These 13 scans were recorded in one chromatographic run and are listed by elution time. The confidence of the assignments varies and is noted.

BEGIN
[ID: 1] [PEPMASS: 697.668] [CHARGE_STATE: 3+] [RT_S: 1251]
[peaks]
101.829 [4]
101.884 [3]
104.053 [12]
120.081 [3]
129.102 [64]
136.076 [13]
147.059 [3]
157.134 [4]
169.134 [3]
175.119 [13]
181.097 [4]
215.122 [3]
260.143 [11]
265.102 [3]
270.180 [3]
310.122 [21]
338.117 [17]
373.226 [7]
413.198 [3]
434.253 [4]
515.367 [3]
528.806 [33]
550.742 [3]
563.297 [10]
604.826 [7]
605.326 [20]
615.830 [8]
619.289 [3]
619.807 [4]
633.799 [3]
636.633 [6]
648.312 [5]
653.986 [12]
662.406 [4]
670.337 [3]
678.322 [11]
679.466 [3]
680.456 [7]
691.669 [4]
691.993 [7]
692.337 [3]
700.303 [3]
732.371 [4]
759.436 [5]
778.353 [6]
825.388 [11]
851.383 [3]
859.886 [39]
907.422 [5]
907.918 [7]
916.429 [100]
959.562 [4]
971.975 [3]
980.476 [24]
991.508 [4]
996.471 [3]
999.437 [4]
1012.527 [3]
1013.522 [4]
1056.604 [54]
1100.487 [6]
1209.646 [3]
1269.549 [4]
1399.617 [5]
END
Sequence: VCYDQAEKFESEPVYRK
Assignment confidence: low
Close rivals: none found
Peak identities: 120.081: Imm-F | 129.102: y1-H2O | 136.076: Imm-Y | 662.406: y5 | 691.669: precursor-H2O 3+ | 691.993: precursor-NH3 3+ | 996.471: y16 2+

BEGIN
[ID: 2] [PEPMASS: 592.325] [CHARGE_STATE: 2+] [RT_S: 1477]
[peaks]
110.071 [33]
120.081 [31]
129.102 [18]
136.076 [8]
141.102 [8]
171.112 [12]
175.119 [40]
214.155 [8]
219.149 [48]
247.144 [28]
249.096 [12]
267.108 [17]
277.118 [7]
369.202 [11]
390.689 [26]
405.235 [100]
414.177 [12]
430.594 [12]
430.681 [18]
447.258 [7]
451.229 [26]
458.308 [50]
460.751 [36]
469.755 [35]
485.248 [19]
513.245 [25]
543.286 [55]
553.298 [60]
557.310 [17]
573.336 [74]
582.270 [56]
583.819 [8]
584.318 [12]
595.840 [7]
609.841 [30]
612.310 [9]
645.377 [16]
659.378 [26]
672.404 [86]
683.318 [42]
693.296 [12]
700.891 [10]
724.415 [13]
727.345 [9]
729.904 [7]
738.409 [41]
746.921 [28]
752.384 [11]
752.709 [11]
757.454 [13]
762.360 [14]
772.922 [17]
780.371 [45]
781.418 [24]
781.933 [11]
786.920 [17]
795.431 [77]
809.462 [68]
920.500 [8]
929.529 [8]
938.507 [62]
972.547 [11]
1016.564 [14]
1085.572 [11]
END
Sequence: unidentified

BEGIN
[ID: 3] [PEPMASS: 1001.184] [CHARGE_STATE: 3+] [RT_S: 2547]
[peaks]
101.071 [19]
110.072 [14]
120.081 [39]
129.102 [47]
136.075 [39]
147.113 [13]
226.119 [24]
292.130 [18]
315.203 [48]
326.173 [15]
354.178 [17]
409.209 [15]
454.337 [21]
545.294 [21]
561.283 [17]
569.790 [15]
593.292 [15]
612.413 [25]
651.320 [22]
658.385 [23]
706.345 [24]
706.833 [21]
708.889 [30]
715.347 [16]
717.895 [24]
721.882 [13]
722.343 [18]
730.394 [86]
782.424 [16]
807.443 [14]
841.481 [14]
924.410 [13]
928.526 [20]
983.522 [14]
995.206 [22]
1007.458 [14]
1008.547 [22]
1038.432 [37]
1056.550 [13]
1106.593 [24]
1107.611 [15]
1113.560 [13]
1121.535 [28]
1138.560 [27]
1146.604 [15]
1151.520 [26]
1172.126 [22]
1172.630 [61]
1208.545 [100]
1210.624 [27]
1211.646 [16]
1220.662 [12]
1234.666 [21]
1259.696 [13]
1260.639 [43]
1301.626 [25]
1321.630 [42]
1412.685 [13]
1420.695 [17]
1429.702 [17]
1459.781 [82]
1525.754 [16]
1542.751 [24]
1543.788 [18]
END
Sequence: KVLISAPSPDPDLTFVLGINDSEYDPAK
Assignment confidence: high
Close rivals: none found
Peak identities: 120.081: Imm-F | 129.102: y1-H2O | 136.075: Imm-Y | 147.113: y1 | 315.203: y3 | 326.173: PDL internal | 454.337: b4 | 593.292: y5 | 612.413: b6 | 708.889: b14-H2O 2+ | 717.895: b14 2+ | 722.343: y6 | 782.424: b15-H2O 2+ | 1038.432: y9 | 1151.520: y10 | 1208.545: y11 | 1220.662: b12 | 1321.630: y12 | 1420.695: y13

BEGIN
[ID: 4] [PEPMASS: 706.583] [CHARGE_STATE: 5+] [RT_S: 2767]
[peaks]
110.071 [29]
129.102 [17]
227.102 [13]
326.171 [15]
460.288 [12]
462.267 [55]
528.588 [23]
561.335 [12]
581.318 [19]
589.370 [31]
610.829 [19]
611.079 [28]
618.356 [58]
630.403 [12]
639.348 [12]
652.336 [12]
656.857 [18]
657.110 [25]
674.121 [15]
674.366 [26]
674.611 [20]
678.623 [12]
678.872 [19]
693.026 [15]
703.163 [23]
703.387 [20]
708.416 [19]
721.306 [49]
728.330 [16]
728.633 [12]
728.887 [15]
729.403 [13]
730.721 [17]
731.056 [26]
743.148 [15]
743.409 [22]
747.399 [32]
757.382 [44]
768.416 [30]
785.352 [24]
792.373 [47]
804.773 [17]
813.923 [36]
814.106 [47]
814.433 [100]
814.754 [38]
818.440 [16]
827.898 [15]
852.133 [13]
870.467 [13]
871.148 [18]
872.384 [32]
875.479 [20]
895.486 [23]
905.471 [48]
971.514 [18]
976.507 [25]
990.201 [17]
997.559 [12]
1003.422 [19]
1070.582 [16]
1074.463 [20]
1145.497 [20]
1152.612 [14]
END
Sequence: none found

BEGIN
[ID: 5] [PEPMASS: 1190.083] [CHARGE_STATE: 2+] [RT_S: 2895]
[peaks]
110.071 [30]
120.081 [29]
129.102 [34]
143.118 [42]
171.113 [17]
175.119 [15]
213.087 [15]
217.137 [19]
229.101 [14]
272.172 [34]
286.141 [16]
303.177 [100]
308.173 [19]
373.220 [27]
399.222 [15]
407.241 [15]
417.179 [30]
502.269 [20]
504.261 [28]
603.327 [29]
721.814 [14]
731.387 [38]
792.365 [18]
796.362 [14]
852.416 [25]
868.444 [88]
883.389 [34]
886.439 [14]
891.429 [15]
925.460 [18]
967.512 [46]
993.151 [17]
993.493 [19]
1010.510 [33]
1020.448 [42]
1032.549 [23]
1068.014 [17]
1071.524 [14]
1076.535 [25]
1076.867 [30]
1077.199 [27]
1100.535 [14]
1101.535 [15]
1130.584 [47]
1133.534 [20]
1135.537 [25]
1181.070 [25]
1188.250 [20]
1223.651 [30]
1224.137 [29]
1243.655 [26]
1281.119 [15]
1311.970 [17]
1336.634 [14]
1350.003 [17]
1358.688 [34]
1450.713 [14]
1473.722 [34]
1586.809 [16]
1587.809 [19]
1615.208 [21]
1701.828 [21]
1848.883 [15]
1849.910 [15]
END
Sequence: unknown
A peptide near this m/z would explain some peaks: IMDGLFDLDDLYVHQVMTPR [z=2] - 175.119: y1 | 272.172: y2 | 373.220: y3 | 417.179: b4 | 504.261: y4 | 603.327: y5 | 731.387: y6 | 792.365: b7 | 868.444: y7 | 967.512: y8 | 1130.584: y9 | 1243.655: y10 | 1358.688: y11 | 1473.722: y12 | 1586.809: y13 | 1701.828: y14 | 1848.883: y15

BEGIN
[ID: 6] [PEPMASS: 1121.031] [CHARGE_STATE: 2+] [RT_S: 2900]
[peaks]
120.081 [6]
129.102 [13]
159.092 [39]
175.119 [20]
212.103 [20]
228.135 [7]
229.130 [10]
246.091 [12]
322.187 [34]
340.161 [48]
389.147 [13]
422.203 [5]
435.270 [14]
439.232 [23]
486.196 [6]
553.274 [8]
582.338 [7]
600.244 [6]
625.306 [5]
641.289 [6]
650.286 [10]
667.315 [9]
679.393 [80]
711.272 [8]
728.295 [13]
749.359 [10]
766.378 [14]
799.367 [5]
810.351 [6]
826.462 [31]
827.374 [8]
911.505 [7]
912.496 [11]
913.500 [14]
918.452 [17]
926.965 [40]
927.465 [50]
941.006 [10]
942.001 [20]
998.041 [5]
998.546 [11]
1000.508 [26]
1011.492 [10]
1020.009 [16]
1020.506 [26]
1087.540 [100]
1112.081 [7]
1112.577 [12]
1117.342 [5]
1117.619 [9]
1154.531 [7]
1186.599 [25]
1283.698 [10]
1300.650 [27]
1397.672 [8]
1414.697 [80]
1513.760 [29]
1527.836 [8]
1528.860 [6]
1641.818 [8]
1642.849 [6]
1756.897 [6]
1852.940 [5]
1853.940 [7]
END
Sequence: not identified

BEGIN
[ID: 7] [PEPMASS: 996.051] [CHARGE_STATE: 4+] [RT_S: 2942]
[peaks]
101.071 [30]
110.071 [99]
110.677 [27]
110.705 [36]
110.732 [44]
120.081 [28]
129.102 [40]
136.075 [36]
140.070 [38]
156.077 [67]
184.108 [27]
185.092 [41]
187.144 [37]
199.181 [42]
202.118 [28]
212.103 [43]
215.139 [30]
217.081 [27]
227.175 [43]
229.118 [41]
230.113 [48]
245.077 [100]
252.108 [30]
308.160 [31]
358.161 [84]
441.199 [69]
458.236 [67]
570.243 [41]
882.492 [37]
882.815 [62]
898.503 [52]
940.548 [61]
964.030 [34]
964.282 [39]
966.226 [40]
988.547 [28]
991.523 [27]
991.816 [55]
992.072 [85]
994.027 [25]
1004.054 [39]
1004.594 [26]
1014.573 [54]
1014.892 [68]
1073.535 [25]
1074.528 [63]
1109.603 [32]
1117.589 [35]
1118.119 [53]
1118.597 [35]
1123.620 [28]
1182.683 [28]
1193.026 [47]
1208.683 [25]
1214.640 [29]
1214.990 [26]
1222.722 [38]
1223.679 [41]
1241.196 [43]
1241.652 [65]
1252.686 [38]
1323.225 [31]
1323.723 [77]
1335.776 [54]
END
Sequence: none found

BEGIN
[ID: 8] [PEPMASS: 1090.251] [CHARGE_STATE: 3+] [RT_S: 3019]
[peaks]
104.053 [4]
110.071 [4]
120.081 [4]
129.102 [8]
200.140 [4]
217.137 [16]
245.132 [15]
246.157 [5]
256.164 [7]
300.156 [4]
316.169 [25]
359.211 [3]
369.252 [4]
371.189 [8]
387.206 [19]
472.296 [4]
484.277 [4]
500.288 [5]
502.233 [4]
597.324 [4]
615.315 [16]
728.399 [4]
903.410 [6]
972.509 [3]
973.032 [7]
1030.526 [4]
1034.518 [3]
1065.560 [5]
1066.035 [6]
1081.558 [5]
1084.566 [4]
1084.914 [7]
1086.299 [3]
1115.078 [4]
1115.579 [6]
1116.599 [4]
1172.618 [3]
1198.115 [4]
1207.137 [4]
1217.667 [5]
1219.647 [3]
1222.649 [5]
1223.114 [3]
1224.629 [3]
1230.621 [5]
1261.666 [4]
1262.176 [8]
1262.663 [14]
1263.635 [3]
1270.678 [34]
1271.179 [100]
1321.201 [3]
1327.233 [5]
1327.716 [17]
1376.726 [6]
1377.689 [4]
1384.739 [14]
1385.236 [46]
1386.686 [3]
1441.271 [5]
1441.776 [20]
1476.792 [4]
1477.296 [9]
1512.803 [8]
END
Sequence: none found

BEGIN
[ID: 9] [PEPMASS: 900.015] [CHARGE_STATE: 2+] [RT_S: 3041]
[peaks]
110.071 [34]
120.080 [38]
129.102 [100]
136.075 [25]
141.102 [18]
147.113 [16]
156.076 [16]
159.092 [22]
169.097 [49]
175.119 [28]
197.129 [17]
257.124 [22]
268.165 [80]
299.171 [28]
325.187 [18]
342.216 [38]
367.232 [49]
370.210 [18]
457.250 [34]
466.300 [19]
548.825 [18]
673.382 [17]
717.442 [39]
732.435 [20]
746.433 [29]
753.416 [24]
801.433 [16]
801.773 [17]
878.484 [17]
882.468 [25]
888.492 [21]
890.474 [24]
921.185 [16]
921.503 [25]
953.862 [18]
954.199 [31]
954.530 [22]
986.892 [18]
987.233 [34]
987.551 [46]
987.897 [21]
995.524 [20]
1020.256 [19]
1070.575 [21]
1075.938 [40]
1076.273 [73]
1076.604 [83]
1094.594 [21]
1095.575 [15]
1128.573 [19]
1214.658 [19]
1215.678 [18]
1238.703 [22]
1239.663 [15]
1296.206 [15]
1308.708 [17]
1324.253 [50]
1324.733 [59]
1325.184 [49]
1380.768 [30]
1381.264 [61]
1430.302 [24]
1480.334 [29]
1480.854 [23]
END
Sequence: unidentified

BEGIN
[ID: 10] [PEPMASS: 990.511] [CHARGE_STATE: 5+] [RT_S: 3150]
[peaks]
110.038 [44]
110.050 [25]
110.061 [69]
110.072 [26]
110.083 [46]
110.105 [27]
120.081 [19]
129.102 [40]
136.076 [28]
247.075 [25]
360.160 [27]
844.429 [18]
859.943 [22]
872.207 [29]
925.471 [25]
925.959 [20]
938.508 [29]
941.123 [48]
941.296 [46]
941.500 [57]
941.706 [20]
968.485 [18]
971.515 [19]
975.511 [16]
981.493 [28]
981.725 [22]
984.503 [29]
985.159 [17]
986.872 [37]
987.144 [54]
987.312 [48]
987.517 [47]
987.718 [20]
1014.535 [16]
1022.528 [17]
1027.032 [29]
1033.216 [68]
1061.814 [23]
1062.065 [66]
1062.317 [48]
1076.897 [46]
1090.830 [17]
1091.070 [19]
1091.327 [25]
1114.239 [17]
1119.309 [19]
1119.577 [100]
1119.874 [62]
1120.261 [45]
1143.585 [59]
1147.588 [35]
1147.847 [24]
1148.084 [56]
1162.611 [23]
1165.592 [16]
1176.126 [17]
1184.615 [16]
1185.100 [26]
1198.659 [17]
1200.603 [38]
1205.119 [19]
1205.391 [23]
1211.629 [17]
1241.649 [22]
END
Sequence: unidentified

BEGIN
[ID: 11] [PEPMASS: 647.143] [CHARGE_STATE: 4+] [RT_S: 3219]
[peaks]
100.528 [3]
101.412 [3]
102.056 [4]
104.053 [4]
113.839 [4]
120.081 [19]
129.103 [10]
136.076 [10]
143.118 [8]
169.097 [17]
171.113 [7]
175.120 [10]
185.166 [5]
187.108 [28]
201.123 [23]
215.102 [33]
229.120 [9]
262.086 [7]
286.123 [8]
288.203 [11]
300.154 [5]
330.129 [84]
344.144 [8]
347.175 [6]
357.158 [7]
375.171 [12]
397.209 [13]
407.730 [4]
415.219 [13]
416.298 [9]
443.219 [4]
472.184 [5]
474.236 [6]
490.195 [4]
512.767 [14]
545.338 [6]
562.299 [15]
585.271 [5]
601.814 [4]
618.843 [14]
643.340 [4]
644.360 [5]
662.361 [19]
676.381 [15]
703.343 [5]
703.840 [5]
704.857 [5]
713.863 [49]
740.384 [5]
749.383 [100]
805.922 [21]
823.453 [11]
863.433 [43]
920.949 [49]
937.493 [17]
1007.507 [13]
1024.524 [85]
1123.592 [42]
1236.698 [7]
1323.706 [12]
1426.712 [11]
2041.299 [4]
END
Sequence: no peptide assigned
A peptide near this m/z would explain some peaks: VDDIACSLVSNFMEKLR [z=3] - 175.120: y1 | 215.102: b2 | 288.203: y2 | 330.129: b3 | 416.298: y3 | 545.338: y4 | 676.381: y5 | 823.453: y6 | 937.493: y7 | 1024.524: y8 | 1123.592: y9 | 1323.706: y11 | 1426.712: y12

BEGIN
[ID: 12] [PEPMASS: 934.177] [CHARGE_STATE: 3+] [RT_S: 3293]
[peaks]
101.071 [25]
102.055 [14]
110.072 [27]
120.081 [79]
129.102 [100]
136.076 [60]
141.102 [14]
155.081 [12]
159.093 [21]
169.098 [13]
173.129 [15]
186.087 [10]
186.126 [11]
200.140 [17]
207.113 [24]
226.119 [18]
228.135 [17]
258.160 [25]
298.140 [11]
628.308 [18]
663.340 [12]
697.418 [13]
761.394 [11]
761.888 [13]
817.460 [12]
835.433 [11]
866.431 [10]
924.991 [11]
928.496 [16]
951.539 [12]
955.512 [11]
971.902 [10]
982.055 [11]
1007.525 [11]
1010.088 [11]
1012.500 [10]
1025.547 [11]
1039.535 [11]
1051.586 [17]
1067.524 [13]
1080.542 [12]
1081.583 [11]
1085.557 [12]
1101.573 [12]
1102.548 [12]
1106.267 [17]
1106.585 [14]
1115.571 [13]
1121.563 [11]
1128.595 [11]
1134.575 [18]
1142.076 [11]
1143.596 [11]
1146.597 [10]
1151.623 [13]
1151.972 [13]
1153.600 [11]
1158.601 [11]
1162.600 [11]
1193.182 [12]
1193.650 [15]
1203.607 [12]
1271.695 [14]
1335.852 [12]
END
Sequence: none found

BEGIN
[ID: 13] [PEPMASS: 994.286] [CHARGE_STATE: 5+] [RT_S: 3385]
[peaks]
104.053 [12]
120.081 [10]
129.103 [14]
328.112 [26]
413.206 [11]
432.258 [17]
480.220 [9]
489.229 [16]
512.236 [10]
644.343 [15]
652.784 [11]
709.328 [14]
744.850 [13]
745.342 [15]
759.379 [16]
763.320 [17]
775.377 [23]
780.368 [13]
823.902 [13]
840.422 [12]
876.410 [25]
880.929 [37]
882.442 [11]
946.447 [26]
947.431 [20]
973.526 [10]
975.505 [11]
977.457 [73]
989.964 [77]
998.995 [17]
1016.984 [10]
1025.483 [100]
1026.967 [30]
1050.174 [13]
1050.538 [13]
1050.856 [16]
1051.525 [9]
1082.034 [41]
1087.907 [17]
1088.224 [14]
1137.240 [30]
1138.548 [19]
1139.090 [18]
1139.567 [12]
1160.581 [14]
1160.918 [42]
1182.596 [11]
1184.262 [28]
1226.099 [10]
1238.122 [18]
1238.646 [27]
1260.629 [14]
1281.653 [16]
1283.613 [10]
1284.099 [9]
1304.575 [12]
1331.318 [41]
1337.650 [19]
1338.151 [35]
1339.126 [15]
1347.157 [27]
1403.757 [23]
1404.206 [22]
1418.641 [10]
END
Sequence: no reliable match

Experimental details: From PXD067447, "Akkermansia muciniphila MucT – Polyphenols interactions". Sampled organism(s): Akkermansia muciniphila ATCC BAA-835. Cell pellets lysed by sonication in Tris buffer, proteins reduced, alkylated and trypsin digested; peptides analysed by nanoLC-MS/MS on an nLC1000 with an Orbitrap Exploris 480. Experimental condition: strain: MucT (ATCC BAA-835); material: cells; medium: basal medium; treatment: vehicle control; time: 12 h. The digesting enzyme was trypsin. The mass spectrometer used was Orbitrap Exploris 480, with HCD as the fragmentation method.